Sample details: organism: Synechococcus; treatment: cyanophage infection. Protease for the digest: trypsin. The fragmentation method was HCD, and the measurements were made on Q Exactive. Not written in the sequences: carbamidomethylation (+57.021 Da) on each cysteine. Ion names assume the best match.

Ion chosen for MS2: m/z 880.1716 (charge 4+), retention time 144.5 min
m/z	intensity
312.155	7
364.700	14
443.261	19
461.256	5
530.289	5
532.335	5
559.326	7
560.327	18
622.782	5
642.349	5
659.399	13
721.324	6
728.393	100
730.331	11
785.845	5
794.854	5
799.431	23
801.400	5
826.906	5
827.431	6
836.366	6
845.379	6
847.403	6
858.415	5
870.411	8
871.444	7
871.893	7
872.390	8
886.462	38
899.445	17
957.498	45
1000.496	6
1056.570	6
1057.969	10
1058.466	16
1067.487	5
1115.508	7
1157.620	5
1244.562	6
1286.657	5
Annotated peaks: y4 (443.261), y5 (530.289), y7 (728.393), y7^2+ (364.700), y8 (799.431), y9 (886.462), y10 (957.498), y11 (1056.570), y12 (1157.620), y13 (1286.657), b9 (899.445), b10 (1000.496), b12 (1244.562), b12^2+ (622.782), b14^2+ (730.331), b15^2+ (794.854), b16^2+ (845.379), b14-H2O^2+ (721.324), b15-H2O^2+ (785.845), b16-H2O^2+ (836.366), b17-H2O^2+ (871.893), b21-H2O^2+ (1057.969), b21-NH3^2+ (1058.466), internal PKDTTV (642.349), b17-H2O^2+ iso1 (872.390)
Sequences that fit:
1) AADPKDTTVTDENTETAATAEVETVASAPTSPAQK (confidence 90%)
PTMs: none; Chemical formula: C145H237N39O62; Theoretical neutral mass: 3516.6591 Da; Mass error: -0.5 ppm; Intensity explained: 78%; Bonds covered: 15 of 34; Observed mass: 3516.657 Da